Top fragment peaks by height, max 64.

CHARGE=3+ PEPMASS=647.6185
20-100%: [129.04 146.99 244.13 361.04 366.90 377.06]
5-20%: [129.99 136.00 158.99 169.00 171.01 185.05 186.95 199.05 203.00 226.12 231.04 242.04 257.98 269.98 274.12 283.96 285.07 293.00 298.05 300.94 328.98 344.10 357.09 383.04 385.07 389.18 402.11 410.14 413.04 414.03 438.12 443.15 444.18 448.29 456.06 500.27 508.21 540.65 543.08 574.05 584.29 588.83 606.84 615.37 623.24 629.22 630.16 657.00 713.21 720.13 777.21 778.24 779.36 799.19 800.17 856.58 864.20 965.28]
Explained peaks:
m/z 146.99: y1
m/z 361.04: y3
m/z 508.21: y4
m/z 623.24: y5
m/z 720.13: y6
m/z 777.21: y7
m/z 864.20: y8
m/z 965.28: y9
m/z 186.95: b2
m/z 129.04: y1-H2O
m/z 242.04: y2-H2O
m/z 344.10: y3-NH3
m/z 169.00: b2-H2O
m/z 298.05: b3-H2O
m/z 385.07: b4-H2O
m/z 456.06: b5-H2O
m/z 543.08: b6-H2O
Best hit: EGESASNATETSGPDM[+15.9949]TIK
Chance of being right: 0.99
Modifications: oxidation on M16 | Elemental formula: C76H125N21O36S | Calculated monoisotopic mass: 1939.8317 Da | Bonds covered: 9 of 18 | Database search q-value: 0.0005 | Observed mass: 1939.834 Da

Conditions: The sample was taken from Homo sapiens. Sample conditions: run type: fraction series; material: subcutaneous adipose tissue; fraction: gel slice 1. The protease here was trypsin. The data come from Orbitrap Fusion Lumos. MS2 resolution: low (0.5 m/z tolerance).